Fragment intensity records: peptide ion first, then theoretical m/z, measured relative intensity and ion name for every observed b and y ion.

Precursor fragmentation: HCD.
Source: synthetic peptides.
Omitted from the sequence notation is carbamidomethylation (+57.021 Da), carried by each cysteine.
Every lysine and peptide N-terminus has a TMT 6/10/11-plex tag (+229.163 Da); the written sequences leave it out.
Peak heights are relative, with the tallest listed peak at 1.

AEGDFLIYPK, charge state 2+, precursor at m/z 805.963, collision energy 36
301.207|0.200 [b1]
376.276|0.260 [y1]
430.250|0.140 [b2]
473.328|1.000 [y2]
505.318|0.070 [y6²⁺]
602.298|0.450 [b4]
636.392|0.340 [y3]
749.367|0.270 [b5]
749.476|0.050 [y4]
862.451|0.380 [b6]
975.535|0.340 [b7]
1009.628|0.040 [y6]
1138.598|0.100 [b8]

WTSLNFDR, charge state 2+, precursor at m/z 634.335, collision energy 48
175.119|1.000 [y1]
290.146|0.070 [y2]
416.250|0.210 [b1]
437.214|0.070 [y3]
517.297|0.200 [b2]
551.257|0.050 [y4]
604.329|0.360 [b3]
664.341|0.030 [y5]
717.413|0.090 [b4]
751.373|0.040 [y6]
831.456|0.080 [b5]
852.421|0.060 [y7]

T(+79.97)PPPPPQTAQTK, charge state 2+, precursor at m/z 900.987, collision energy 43
376.276|0.660 [y1]
411.184|0.870 [b1]
477.323|0.650 [y2]
501.793|0.180 [y7²⁺]
508.237|0.050 [b2]
550.319|0.830 [y8²⁺]
598.845|0.240 [y9²⁺]
605.290|0.050 [b3]
605.382|0.490 [y3]
647.372|0.080 [y10²⁺]
676.419|0.450 [y4]
777.467|0.470 [y5]
905.525|0.160 [y6]
1002.578|0.630 [y7]
1099.631|1.000 [y8]
1196.684|0.590 [y9]
1293.736|0.230 [y10]

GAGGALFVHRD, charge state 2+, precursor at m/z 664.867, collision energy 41
287.192|0.160 [b1]
290.146|0.110 [y2]
358.229|0.110 [b2]
415.250|0.050 [b3]
427.205|0.070 [y3]
472.272|0.180 [b4]
520.298|0.070 [b9²⁺]
526.273|0.060 [y4]
543.309|0.740 [b5]
598.349|0.080 [b10²⁺]
656.393|0.890 [b6]
673.342|0.050 [y5]
786.426|0.070 [y6]
803.461|1.000 [b7]
902.530|0.370 [b8]
971.506|0.090 [y9]
1039.589|0.090 [b9]
1042.543|0.100 [y10]

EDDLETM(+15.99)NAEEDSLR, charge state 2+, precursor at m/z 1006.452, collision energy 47
175.119|0.710 [y1]
288.203|0.120 [y2]
359.213|0.240 [b1]
375.235|0.670 [y3]
474.240|0.350 [b2]
490.262|0.110 [y4]
589.267|1.000 [b3]
619.305|0.060 [y5]
702.351|0.210 [b4]
748.347|0.020 [y6]
819.384|0.020 [y7]
831.393|0.140 [b5]
932.441|0.030 [b6]
933.427|0.050 [y8]

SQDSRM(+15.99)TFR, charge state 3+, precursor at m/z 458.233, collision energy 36
175.119|0.193 [y1]
317.202|0.070 [b1]
322.187|0.175 [y2]
402.214|0.035 [b5²⁺]
407.205|0.263 [y6²⁺]
423.235|0.105 [y3]
445.261|0.105 [b2]
560.288|1.000 [b3]
570.270|0.018 [y4]
647.320|0.035 [b4]

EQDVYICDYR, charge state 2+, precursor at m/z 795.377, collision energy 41
175.119|0.320 [y1]
338.182|1.000 [y2]
359.213|0.160 [b1]
453.209|0.020 [y3]
487.271|0.090 [b2]
602.298|0.720 [b3]
613.240|0.020 [y4]
701.367|0.290 [b4]
726.324|0.020 [y5]
864.430|0.190 [b5]
889.387|0.030 [y6]
977.514|0.030 [b6]
988.456|0.110 [y7]
1103.483|0.020 [y8]
1231.541|0.020 [y9]
1252.572|0.020 [b8]

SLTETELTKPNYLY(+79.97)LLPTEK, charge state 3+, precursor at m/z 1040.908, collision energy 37
317.202|0.140 [b1]
376.276|0.380 [y1]
430.286|0.130 [b2]
505.318|0.110 [y2]
531.334|0.090 [b3]
606.366|0.040 [y3]
660.377|0.140 [b4]
703.419|1.000 [y4]
731.432|0.380 [b9²⁺]
761.424|0.060 [b5]
816.503|0.220 [y5]
836.980|0.170 [b11²⁺]
890.467|0.180 [b6]
918.511|0.200 [b12²⁺]
929.587|0.100 [y6]
975.053|0.180 [b13²⁺]
1003.551|0.110 [b7]
1096.568|0.110 [b14²⁺]
1104.599|0.080 [b8]
1153.110|0.100 [b15²⁺]
1172.617|0.050 [y7]
1461.856|0.070 [b9]
1659.860|0.060 [y11]

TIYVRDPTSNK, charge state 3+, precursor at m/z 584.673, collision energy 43
245.663|0.010 [y2²⁺]
331.218|0.980 [b1]
376.276|0.610 [y1]
388.229|0.060 [y5²⁺]
431.771|0.280 [b5²⁺]
444.302|1.000 [b2]
489.285|0.630 [b6²⁺]
490.319|0.360 [y2]
523.793|0.020 [y7²⁺]
573.327|0.030 [y8²⁺]
577.351|0.570 [y3]
588.335|0.030 [b8²⁺]
607.365|0.810 [b3]
631.851|0.020 [b9²⁺]
654.859|0.040 [y9²⁺]
678.398|0.230 [y4]
688.872|0.020 [b10²⁺]
706.434|0.230 [b4]
711.401|0.050 [y10²⁺]
775.451|0.640 [y5]
862.535|0.020 [b5]
890.478|0.080 [y6]
977.562|0.040 [b6]

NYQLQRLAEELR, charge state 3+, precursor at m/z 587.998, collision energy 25
175.119|0.125 [y1]
288.203|0.521 [y2]
344.213|0.021 [b1]
417.246|0.042 [y3]
516.793|0.021 [b6²⁺]
546.288|0.021 [y4]
564.330|0.042 [y9²⁺]
573.335|0.083 [b7²⁺]
608.854|0.021 [b8²⁺]
617.325|0.042 [y5]
635.335|0.062 [b3]
673.375|0.146 [b9²⁺]
730.409|0.062 [y6]
737.896|1.000 [b10²⁺]
748.419|0.021 [b4]
794.438|0.125 [b11²⁺]